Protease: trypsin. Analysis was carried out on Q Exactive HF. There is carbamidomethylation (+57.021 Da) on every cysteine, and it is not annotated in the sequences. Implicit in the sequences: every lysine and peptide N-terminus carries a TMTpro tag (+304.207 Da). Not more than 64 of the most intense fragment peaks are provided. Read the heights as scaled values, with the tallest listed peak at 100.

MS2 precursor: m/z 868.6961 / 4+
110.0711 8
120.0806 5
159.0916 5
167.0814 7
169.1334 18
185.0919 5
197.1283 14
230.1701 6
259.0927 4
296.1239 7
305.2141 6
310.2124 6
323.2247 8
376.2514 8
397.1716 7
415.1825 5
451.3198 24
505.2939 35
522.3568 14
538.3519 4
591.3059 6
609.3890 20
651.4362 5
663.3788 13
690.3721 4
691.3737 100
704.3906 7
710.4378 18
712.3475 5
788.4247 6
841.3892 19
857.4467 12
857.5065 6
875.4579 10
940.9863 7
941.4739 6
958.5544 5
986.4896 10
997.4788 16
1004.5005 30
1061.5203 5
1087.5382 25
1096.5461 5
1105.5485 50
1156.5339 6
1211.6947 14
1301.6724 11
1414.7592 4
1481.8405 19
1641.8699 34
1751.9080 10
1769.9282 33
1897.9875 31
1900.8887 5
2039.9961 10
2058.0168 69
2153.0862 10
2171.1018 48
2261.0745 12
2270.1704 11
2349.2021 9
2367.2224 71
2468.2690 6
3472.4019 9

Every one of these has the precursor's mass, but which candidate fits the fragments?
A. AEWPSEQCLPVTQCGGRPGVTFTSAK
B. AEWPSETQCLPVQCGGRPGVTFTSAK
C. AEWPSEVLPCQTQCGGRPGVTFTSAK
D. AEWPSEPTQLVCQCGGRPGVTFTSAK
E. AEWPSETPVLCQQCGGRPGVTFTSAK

AEWPSETPVLCQQCGGRPGVTFTSAK (E). The b and y ions that match come to 18 for A, 20 for B, 18 for C, 19 for D and 26 for E.

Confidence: secure
Peak identities: {"120.0806": "Imm-F", "159.0916": "Imm-W", "167.0814": "int. PS-H2O", "169.1334": "int. PV-CO", "185.0919": "int. PS", "197.1283": "int. PV", "305.2141": "intact tag", "310.2124": "int. PVL", "376.2514": "b1", "415.1825": "int. PSET", "451.3198": "y1", "505.2939": "b2", "522.3568": "y2", "609.3890": "y3", "663.3788": "a3", "691.3737": "b3", "710.4378": "y4", "788.4247": "b4", "857.4467": "b5-H2O", "857.5065": "y5", "875.4579": "b5", "940.9863": "y15-NH3++", "958.5544": "y6", "986.4896": "b6-H2O", "1004.5005": "b6", "1087.5382": "b7-H2O", "1105.5485": "b7", "1211.6947": "y9", "1301.6724": "b9", "1414.7592": "b10", "1481.8405": "y12", "1641.8699": "y13", "1751.9080": "y14-H2O", "1769.9282": "y14", "1897.9875": "y15", "2039.9961": "y16-H2O", "2058.0168": "y16", "2153.0862": "y17-H2O", "2171.1018": "y17", "2261.0745": "b17", "2270.1704": "y18", "2349.2021": "y19-H2O", "2367.2224": "y19", "2468.2690": "y20"}